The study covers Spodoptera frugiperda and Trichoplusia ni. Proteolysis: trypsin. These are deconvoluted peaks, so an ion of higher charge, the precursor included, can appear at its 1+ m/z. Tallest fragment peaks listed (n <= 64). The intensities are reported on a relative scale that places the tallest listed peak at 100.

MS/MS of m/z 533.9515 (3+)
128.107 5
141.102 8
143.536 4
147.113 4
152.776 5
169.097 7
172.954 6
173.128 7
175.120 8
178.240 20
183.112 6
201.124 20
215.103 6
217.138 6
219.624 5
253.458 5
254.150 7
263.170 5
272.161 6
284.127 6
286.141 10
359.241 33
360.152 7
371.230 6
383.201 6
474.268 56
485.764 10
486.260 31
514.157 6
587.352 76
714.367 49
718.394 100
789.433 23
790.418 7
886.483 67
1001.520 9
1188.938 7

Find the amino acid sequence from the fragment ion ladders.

Precursor (3+) at m/z 533.9515: neutral mass 1598.833 Da.

y series, read from the C-terminus, beginning at water plus a proton (19.018):
y1 175.120: +156.102 = R
y3 359.241: +184.121 = a gap that may be A + L/I (this step gives no order)
y4 474.268: +115.027 = D
y5 587.352: +113.084 = L/I
y6 718.394: +131.042 = M
y7 789.433: +71.039 = A
y8 886.483: +97.050 = P
Last y -> MH+ (whole peptide): 713.36 = a stretch of undetermined residues

b series, N-terminal residue first, counted from a proton (1.007):
b2 201.124: +200.117 = a gap that may be L/I + S, or T + V (this step gives no order)
b3 272.161: +71.037 = A
b4 371.230: +99.069 = V
b5 486.260: +115.030 = D
b7 714.367: +228.107 = a gap that may be D + L/I, or E + V, or M + P (this step gives no order)

Reading, N- to C-terminus: {200.117}AVD{228.107}PAMLD{184.121}R (unresolved stretches are given as masses). Each L may be isoleucine.

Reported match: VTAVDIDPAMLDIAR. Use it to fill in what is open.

VT accounts for the 200.117 gap (calc. 200.116).
ID accounts for the 228.107 gap (calc. 228.111).
IA accounts for the 184.121 gap (calc. 184.121).
Total: 1598.834 Da calculated, 1598.833 Da from the precursor.

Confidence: confident
Assignments: 718.394 (y6), 587.352 (y5), 886.483 (y8), 474.268 (y4), 714.367 (b7), 359.241 (y3), 486.260 (b5), 789.433 (y7), 201.124 (b2), 286.141 (int. AVD), 141.102 (int. PA-CO), 175.120 (y1), 169.097 (int. PA), 173.128 (a2), 254.150 (b3-H2O), 371.230 (b4), 215.103 (int. VD), 183.112 (b2-H2O), 284.127 (int. DPA), 272.161 (b3)